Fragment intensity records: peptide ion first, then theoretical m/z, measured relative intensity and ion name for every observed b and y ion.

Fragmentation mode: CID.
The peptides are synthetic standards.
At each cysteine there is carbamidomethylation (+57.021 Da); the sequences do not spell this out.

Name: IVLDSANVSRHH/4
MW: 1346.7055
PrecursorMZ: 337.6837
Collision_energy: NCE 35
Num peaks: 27
98.383 1 y2^3
156.077 15 y1
212.451 1 y5^3
213.160 28 b2
225.122 1 y3^2
250.465 72 y6^3
268.638 48 y4^2
274.144 19 y7^3
293.136 4 y2
303.155 24 y8^3
318.172 108 y5^2
326.244 27 b3
341.497 1 y9^3
375.194 999 y6^2
379.192 46 y10^3
398.219 11 b11^3
410.712 33 y7^2
412.214 13 y11^3
441.271 19 b4
449.237 26 y3
454.228 23 y8^2
528.296 80 b10^2
528.303 80 b5
536.269 5 y4
599.340 8 b6
635.337 1 y5
713.383 2 b7

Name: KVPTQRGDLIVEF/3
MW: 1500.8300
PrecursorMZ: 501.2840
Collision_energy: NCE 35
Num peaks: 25
163.115 1 b3^2
166.086 67 y1
228.171 1 b2
295.129 32 y2
325.223 1 b3
384.230 1 b7^2
394.197 19 y3
426.271 1 b4
441.743 2 b8^2
507.281 1 y4
554.827 85 b10^2
589.314 1 y10^2
604.362 221 b11^2
620.365 1 y5
637.841 3 y11^2
668.883 999 b12^2
687.375 3 y12^2
710.431 1 b6
735.392 1 y6
767.452 1 b7
792.414 1 y7
882.479 1 b8
948.515 1 y8
995.563 1 b9
1207.716 1 b11

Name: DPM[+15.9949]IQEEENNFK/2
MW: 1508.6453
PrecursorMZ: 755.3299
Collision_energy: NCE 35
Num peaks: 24
213.087 2 b2
294.181 67 y2
360.122 260 b3
408.224 60 y3
455.201 21 y7^2
473.206 355 b4
519.230 15 y8^2
522.267 184 y4
575.772 3 y9^2
601.265 239 b5
649.290 327 y10^2
651.310 180 y5
697.816 637 y11^2
730.308 211 b6
780.352 294 y6
859.350 129 b7
909.395 568 y7
988.393 149 b8
1037.453 999 y8
1102.436 60 b9
1150.537 292 y9
1216.479 73 b10
1297.573 53 y10
1363.547 83 b11

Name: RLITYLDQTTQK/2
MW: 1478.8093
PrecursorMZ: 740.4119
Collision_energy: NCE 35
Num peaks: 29
270.192 15 b2
275.171 36 y2
376.219 97 y3
383.277 74 b3
417.222 1 y7^2
438.253 15 b7^2
477.267 63 y4
484.324 63 b4
498.753 1 y8^2
502.282 10 b8^2
549.277 3 y9^2
552.806 52 b9^2
603.330 35 b10^2
605.325 322 y5
647.388 155 b5
662.361 1 y11^2
667.359 12 b11^2
720.352 96 y6
760.472 264 b6
833.436 45 y7
875.499 999 b7
996.500 39 y8
1003.557 221 b8
1097.547 50 y9
1104.605 165 b9
1205.652 183 b10
1210.631 16 y10
1323.715 27 y11
1333.711 149 b11

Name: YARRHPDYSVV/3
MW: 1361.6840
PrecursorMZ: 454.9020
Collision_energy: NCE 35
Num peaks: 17
217.155 5 y2
235.108 1 b2
304.187 1 y3
342.688 3 b5^2
391.209 1 b3
391.214 1 b6^2
448.728 17 b7^2
467.250 1 y4
530.260 6 b8^2
564.799 31 y9^2
573.776 79 b9^2
582.277 1 y5
600.318 1 y10^2
623.310 999 b10^2
679.330 1 y6
684.369 1 b5
781.422 1 b6

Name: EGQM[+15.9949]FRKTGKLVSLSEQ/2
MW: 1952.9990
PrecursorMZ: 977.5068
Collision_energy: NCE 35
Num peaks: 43
276.119 4 y2
315.130 4 b3
363.151 41 y3
452.261 6 y8^2
462.165 6 b4
476.235 30 y4
526.253 1 b9^2
531.295 4 y10^2
563.267 129 y5
590.301 10 b10^2
595.343 4 y11^2
609.234 12 b5
646.843 29 b11^2
662.336 70 y6
673.394 17 y12^2
696.377 94 b12^2
739.893 68 b13^2
746.928 59 y13^2
765.335 100 b6
775.420 87 y7
796.435 412 b14^2
820.445 45 y14^2
839.951 272 b15^2
884.475 17 y15^2
893.430 95 b7
903.515 88 y8
904.472 999 b16^2
912.985 238 y16^2
960.536 440 y9
994.477 41 b8
1051.499 39 b9
1061.584 79 y10
1179.594 146 b10
1189.679 55 y11
1292.678 117 b11
1345.780 32 y12
1391.746 300 b12
1478.778 18 b13
1492.848 18 y13
1591.862 10 b14
1639.884 5 y14
1678.895 2 b15
1807.937 3 b16

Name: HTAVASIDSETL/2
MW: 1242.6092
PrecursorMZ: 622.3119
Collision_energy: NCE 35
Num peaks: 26
233.150 124 y2
239.114 9 b2
284.148 1 b6^2
310.151 9 b3
340.690 5 b7^2
362.192 15 y3
398.203 6 b8^2
409.219 66 b4
441.719 10 b9^2
449.224 29 y4
480.257 73 b5
506.241 91 b10^2
556.765 999 b11^2
564.251 143 y5
567.289 58 b6
677.335 46 y6
680.373 179 b7
764.367 68 y7
795.400 105 b8
835.404 74 y8
882.432 38 b9
934.473 15 y9
1005.510 2 y10
1011.474 366 b10
1106.558 1 y11
1112.522 48 b11

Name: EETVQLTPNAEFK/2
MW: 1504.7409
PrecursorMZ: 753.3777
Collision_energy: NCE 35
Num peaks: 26
259.092 16 b2
294.181 37 y2
360.140 32 b3
403.706 1 y7^2
423.224 127 y3
459.209 61 b4
460.248 7 y8^2
494.261 17 y4
524.277 45 y9^2
573.811 15 y10^2
587.267 76 b5
608.304 9 y5
624.335 50 y11^2
688.856 22 y12^2
700.351 241 b6
705.357 999 y6
801.399 197 b7
806.404 945 y7
919.488 476 y8
1012.495 13 b9
1047.547 639 y9
1083.532 32 b10
1146.615 75 y10
1212.574 58 b11
1247.663 49 y11
1359.643 42 b12

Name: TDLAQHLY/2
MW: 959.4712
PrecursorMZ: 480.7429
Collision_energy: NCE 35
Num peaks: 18
182.081 160 y1
217.082 421 b2
280.645 1 y4^2
295.165 65 y2
330.166 309 b3
333.664 12 b6^2
372.706 251 y6^2
390.206 135 b7^2
401.203 232 b4
430.219 12 y7^2
432.224 295 y3
529.262 92 b5
560.283 405 y4
631.320 800 y5
666.321 91 b6
744.404 999 y6
779.405 327 b7
859.431 43 y7

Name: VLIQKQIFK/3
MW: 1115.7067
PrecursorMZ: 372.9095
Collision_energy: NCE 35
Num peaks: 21
147.113 13 y1
204.136 1 y3^2
213.160 282 b2
268.166 14 y4^2
291.702 13 b5^2
294.181 27 y2
326.244 16 b3
332.213 23 y5^2
355.732 16 b6^2
396.242 96 y6^2
407.265 30 y3
412.274 8 b7^2
452.784 999 y7^2
509.326 777 y8^2
535.324 30 y4
582.397 12 b5
663.419 43 y5
710.456 7 b6
791.477 6 y6
823.540 2 b7
904.561 1 y7